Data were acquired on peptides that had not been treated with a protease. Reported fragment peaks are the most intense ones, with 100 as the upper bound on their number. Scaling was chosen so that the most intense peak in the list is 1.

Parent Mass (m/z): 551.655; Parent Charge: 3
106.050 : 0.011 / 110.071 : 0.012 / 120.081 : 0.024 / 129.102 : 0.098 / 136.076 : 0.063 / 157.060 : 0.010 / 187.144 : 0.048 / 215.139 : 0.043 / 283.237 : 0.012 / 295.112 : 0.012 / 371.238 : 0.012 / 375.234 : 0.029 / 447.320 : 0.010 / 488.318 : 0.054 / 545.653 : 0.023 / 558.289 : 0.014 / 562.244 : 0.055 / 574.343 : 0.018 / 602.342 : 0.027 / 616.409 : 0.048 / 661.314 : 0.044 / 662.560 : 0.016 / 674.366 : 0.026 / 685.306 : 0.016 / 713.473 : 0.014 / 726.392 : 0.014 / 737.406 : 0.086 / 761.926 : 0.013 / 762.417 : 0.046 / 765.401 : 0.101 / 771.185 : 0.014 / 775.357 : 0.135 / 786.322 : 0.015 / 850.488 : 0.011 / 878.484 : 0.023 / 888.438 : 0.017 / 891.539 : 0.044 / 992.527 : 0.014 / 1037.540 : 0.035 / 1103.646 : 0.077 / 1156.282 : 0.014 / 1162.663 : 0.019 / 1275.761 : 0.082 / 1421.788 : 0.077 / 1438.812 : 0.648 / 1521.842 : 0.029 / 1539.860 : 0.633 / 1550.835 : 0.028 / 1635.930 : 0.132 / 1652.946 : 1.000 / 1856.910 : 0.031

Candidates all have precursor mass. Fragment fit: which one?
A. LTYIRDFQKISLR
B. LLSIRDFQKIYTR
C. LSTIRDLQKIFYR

Option A.

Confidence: confident, 99%
Labelled peaks:
precursor 1652.946
y11 1438.812
y12 1539.860
y10 1275.761
y11-NH3 1421.788
Y immonium 136.076
y4 488.318
a2 187.144
y5 616.409
b6 762.417
y7 891.539
b2 215.139
b8 1037.540
y12-H2O 1521.842
y3 375.234
b11-H2O++ 674.366
F immonium 120.081
precursor-H2O+++ 545.653
y9 1162.663
y12-NH3++ 761.926